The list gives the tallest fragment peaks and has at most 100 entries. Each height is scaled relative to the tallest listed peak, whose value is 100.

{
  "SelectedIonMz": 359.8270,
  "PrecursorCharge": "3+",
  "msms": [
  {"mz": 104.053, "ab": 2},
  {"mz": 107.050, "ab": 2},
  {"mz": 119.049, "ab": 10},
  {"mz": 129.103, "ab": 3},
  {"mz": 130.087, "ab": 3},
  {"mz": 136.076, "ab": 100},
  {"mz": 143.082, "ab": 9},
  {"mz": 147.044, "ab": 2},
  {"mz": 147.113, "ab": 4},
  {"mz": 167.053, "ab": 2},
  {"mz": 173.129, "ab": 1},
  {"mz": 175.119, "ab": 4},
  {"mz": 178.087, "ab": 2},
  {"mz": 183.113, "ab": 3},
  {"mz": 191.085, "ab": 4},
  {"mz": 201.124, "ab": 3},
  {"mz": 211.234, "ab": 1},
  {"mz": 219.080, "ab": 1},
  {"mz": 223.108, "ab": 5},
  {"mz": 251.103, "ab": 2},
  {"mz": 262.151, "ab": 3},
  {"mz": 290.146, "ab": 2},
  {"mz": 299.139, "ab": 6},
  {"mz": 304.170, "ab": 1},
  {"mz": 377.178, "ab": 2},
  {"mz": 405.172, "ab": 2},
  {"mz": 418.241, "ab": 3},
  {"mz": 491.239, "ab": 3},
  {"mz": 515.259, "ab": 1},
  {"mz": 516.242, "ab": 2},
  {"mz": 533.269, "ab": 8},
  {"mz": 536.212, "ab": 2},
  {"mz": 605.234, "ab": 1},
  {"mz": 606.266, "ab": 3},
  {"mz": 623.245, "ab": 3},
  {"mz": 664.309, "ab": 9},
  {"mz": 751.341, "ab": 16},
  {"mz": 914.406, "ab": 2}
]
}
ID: YYSMDRDK (prob. 99%)
PTMs: none | Chemical formula: C46H68N12O16S | Error: -0.5 ppm | Explained intensity: 73% | Bonds covered: 6 of 7 | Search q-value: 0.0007 | Protein's organism: Bacillus subtilis | Order not shown by the fragments: R6-D7
Ion assignments:
mz,ion
136.076,immonium Y
751.341,y(6)
664.309,y(5)
533.269,y(4)
299.139,a(2)
223.108,YS-CO internal
191.085,SM-CO internal
147.113,y(1)
418.241,y(3)
130.087,y(1)-NH3
129.103,y(1)-H2O
251.103,YS internal
914.406,y(7)
104.053,immonium M
516.242,y(4)-NH3
515.259,y(4)-H2O
219.080,SM internal

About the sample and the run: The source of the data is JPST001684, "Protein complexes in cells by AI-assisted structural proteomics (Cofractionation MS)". Species of origin: Bacillus subtilis subsp. subtilis str. 168. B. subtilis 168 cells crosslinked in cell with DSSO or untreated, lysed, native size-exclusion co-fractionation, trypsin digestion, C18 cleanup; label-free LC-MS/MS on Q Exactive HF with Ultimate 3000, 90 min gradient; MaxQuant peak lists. Sample details: strain: 168. Peptides were generated by digestion with trypsin.